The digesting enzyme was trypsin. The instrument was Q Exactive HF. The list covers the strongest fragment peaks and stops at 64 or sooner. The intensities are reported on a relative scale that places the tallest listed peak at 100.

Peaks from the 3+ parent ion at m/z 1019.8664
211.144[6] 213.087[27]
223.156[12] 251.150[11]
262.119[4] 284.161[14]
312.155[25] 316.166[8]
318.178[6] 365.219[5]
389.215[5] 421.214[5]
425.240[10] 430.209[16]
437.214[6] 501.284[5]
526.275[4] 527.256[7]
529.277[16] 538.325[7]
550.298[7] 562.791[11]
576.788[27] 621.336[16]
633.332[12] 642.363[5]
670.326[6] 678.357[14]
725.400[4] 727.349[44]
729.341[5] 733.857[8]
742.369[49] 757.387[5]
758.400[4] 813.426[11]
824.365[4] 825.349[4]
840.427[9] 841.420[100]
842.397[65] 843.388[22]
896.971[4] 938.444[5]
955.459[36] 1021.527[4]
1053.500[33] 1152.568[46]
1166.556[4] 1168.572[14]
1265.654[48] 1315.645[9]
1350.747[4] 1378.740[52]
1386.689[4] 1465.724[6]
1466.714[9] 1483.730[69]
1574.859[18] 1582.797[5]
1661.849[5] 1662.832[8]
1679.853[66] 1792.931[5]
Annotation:
  318.178 y(3) +GNK
  389.215 y(4) +A
  526.275 y(5) +H
  670.326 y(7) +GS
  727.349 y(8) +G
  955.459 y(10) +IN(deam)
  1168.572 y(12) +NV
  1315.645 y(13) +F
  1386.689 y(14) +A
  1483.730 y(15) +P
  742.369 y(15)++
  1582.797 y(16) +V
  1679.853 y(17) +P
  840.427 y(17)++
  1792.931 y(18) +L
  896.971 y(18)++
  251.150 b(2) +HI
  437.214 b(4) +AD
  550.298 b(5) +L
  621.336 b(6) +A
  678.357 b(7) +G
  841.420 b(8) +Y
  421.214 b(8)++
  1053.500 b(10) +PD
  527.256 b(10)++
  1152.568 b(11) +V
  576.788 b(11)++
  1265.654 b(12) +L
  633.332 b(12)++
  1378.740 b(13) +L
  1574.859 b(15) +PV
  824.365 y(9)-H2O
  825.349 y(9)-NH3
  1465.724 y(15)-H2O
  1466.714 y(15)-NH3
  733.857 y(15)-NH3++
  1661.849 y(17)-H2O
  1662.832 y(17)-NH3
  223.156 a(2)
  813.426 a(8)
  1350.747 a(13)
  211.144 internal-LP
  213.087 internal-PD
  262.119 internal-FN
  312.155 internal-PDV
  316.166 internal-PAF
  365.219 internal-PVPA
  425.240 internal-PDVL
  430.209 internal-PAFN
  529.277 internal-PAFNV
  538.325 internal-PDVLL
  642.363 internal-PAFNVI
Rank 1: HIADLAGYPDVLLPVPAFNVIN(deam)GGSHAGNK
Confidence in the match: high
Modifications: deamidation on N22
Chemical formula: C139H213N37O41
Calculated mass: 3056.5720 Da
Error: +1.8 ppm
Matched intensity: 86%
Cleavages seen: 21 of 29